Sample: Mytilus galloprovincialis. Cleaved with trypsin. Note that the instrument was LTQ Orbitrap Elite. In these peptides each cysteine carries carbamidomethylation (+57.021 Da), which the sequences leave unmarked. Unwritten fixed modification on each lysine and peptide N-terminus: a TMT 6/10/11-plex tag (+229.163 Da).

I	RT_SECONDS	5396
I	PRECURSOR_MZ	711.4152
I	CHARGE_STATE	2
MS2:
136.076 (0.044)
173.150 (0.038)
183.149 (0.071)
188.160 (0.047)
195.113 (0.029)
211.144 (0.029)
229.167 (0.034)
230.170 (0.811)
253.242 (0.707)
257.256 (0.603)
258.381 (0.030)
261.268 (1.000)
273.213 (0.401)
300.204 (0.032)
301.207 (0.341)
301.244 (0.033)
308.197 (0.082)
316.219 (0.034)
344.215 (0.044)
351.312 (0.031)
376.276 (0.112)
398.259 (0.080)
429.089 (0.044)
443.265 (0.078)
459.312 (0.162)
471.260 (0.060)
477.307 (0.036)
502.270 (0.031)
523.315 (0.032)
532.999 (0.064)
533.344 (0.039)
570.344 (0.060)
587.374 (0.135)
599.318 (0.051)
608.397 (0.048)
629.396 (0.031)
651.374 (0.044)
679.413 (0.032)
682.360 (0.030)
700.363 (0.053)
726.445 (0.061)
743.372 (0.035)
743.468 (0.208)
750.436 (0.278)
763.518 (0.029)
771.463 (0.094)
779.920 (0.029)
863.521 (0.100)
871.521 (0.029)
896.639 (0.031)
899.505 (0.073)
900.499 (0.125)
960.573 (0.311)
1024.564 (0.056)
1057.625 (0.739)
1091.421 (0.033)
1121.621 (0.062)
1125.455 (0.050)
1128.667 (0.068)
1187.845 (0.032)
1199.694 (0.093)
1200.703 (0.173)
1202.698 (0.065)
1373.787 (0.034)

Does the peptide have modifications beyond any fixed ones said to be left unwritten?
Yes, the peptide is modified: oxidation on M7.

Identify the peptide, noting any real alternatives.
APPLYQM(+15.99)K, high, 99%

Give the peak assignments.
tag ion 230.170
y_7-CH4SO+ 1057.625
a_1+ 273.213
b_1+ 301.207
y_6-CH4SO+ 960.573
y_4-CH4SO+ 750.436
a_5+ 743.468
y_2-CH4SO+ 459.312
y_3-CH4SO+ 587.374
y_1+ 376.276
y_5-CH4SO+ 863.521
b_5+ 771.463
b_2+ 398.259
b_6+ 899.505
y_7+ 1121.621
y_6+ 1024.564
b_4+ 608.397
y_3+ 651.374
Imm-Y 136.076
b_3-H2O+ 477.307
y_2+ 523.315
parent-CH4SO++ 679.413
a_6+ 871.521

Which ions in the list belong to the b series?
b1, b2, b4, b5 and b6.